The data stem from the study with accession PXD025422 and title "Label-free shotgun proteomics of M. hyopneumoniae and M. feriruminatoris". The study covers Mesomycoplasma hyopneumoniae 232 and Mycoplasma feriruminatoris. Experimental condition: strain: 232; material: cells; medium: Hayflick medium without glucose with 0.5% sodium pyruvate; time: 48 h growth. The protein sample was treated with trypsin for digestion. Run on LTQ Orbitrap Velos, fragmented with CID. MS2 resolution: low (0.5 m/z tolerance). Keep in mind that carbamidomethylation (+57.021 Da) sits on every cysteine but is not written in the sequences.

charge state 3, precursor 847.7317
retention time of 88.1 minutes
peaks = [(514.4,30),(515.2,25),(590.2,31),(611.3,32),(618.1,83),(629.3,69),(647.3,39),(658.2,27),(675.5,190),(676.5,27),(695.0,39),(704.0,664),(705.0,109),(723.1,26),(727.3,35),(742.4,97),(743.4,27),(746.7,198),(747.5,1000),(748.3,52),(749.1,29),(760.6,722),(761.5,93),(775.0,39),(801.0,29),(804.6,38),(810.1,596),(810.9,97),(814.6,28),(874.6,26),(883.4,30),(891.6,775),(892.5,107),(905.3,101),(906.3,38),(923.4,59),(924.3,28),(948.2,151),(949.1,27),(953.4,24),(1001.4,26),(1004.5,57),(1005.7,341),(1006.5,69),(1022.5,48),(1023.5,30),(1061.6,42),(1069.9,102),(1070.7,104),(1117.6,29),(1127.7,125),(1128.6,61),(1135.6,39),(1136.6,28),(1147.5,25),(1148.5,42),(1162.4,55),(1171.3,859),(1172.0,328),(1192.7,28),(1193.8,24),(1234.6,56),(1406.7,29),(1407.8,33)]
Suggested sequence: SLSDEDLYVIGDSAAMFHNVTEK
Match probability: 99%
Mods: none | Molecular formula: C110H169N27O40S | Precursor mass error: -0.3 ppm | Taxon: Mesomycoplasma hyopneumoniae | Measured neutral mass: 2540.173 Da | Order not shown by the fragments: S1-L2, E5-D6, S13-M16, F17-K23
Peak identities: 1171.3 y(21)++ | 891.6 y(16)++ | 760.6 b(7)+ or y(14)++ | 704.0 y(13)++ | 810.1 y(15)++ | 1005.7 y(8)+ or y(18)++ | 675.5 y(12)++ | 948.2 y(17)++ | 1127.7 y(20)++ | 1069.9 y(19)++ | 742.4 b(7)-H2O+ | 618.1 y(11)++ | 923.4 b(8)+ | 1022.5 b(9)+ | 1135.6 b(10)+ | 647.3 b(6)+ | 1023.5 b(9)+ iso1 | 514.4 b(5)-H2O+ | 1406.7 y(13)+ | 1136.6 b(10)+ iso1 | 1192.7 b(11)+ | 924.3 b(8)+ iso1 | 743.4 b(7)-H2O+ iso1 | 874.6 y(7)+ | 1193.8 b(11)+ iso1